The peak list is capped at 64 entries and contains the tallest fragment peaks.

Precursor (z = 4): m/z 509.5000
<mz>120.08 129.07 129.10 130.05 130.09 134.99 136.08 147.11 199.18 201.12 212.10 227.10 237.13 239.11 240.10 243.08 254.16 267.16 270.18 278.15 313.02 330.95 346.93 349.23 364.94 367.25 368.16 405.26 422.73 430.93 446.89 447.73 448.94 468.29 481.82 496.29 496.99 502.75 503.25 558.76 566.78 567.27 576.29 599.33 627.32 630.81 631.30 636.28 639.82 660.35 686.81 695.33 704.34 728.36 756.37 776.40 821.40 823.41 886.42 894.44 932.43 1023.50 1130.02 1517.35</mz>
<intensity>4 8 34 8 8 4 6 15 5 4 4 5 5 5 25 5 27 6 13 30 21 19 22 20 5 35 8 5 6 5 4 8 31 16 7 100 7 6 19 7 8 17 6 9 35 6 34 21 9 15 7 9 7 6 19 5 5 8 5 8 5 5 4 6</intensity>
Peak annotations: 147.11 y1+, 278.15 y2+, 660.35 y5+, 823.41 y6+, 894.44 y7+, 447.73 y7++, 639.82 y10++, 704.34 y11++, 254.16 b2+, 367.25 b3+, 496.29 b4+, 627.32 b5+, 756.37 b6+, 129.10 y1-H2O+, 130.09 y1-NH3+, 502.75 y8-H2O++, 503.25 y8-NH3++, 566.78 y9-H2O++, 567.27 y9-NH3++, 630.81 y10-H2O++, 631.30 y10-NH3++, 695.33 y11-H2O++, 237.13 b2-NH3+, 349.23 b3-H2O+, 468.29 a4+, 599.33 a5+, 227.10 int(PE), 136.08 imm(Y)
Match: RPLEMEQQQAYRPEMK with an M+1 precursor
Confidence in the match: probable, 90%
Modified residues: none
Formula: C86H140N26O27S2
Calculated monoisotopic mass: 2032.9823 Da
Bonds covered: 10 of 15
Taxon: Homo sapiens

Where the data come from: Origin (species): Homo sapiens. Protease used: trypsin. How were the ions fragmented? By HCD.